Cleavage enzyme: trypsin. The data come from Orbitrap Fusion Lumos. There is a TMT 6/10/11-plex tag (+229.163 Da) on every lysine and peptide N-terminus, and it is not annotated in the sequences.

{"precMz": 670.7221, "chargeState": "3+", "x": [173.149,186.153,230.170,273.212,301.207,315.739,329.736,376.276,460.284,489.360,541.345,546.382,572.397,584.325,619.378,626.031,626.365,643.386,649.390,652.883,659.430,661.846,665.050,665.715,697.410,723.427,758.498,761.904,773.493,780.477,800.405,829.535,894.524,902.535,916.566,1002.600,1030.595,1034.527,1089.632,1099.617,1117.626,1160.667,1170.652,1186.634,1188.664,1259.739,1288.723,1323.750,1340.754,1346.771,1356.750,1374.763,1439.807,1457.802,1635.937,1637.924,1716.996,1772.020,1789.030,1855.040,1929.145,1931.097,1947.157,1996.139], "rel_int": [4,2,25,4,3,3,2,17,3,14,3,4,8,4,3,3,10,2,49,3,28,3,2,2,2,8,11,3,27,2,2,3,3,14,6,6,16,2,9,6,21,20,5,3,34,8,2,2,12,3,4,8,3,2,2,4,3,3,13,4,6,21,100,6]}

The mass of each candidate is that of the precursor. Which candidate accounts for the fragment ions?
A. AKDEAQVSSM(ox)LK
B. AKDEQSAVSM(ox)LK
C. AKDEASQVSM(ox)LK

AKDEQSAVSM(ox)LK (B).

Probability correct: 99%
Identified fragments:
- 230.170: cleaved tag
- 273.212: a1
- 301.207: b1
- 329.736: b2++
- 376.276: y1
- 489.360: y2
- 572.397: y3-CH4SO
- 649.390: precursor-CH4SO+++
- 659.430: y4-CH4SO
- 665.050: precursor-NH3+++
- 723.427: y4
- 758.498: y5-CH4SO
- 773.493: b3
- 829.535: y6-CH4SO
- 902.535: b4
- 916.566: y7-CH4SO
- 1002.600: a5
- 1030.595: b5
- 1089.632: a6
- 1099.617: b6-H2O
- 1117.626: b6
- 1160.667: a7
- 1170.652: b7-H2O
- 1188.664: b7
- 1346.771: a9
- 1356.750: b9-H2O
- 1374.763: b9
- 1457.802: b10-CH4SO